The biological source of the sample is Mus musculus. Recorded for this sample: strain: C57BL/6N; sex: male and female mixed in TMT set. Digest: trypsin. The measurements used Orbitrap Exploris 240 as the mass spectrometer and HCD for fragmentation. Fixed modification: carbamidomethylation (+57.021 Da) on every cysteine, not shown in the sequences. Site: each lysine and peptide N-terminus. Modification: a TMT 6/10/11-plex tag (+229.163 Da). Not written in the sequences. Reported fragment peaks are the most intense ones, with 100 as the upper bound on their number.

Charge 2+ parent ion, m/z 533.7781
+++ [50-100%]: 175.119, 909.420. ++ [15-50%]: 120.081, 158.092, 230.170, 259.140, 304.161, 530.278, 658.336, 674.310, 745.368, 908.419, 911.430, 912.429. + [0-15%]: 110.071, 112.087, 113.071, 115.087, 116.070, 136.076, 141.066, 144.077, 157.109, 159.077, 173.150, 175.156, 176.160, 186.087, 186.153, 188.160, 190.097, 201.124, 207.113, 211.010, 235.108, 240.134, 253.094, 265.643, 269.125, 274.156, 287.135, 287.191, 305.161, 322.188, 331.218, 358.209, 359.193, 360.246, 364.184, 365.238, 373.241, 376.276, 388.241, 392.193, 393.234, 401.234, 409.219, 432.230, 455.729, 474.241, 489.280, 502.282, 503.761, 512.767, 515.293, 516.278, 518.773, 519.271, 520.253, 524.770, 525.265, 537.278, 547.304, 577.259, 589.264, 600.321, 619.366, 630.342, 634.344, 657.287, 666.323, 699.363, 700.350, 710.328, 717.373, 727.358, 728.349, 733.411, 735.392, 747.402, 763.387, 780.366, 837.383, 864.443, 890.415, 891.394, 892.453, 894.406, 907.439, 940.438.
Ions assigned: R-NH3 immonium (112.087); F immonium (120.081); y1-H2O (157.109); y1-NH3 (158.092); y1 (175.119); cleaved tag (230.170); b1 (287.191); y2-NH3 (305.161); y2 (322.188); a2 (373.241); y3-NH3 (392.193); b2 (401.234); y3 (409.219); a3 (502.282); y4-H2O (519.271); y4-NH3 (520.253); precursor-H2O^2+ (524.770); precursor-NH3^2+ (525.265); b3 (530.278); y4 (537.278); a4 (630.342); b4 (658.336); y5 (666.323); a5 (717.373); b5-H2O (727.358); b5-NH3 (728.349); b5 (745.368); y6 (780.366)
Candidate: GNEQSFR
Conf.: 99%
Not ruled out: nothing close
Mods: only the fixed ones
Molecular formula: C42[13C]4H72N13[15N]O15
Theoretical neutral mass: 1065.5406 Da
Intensity explained: 44%
Bond coverage: 6 of 6
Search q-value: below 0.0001
Order not shown by the fragments: none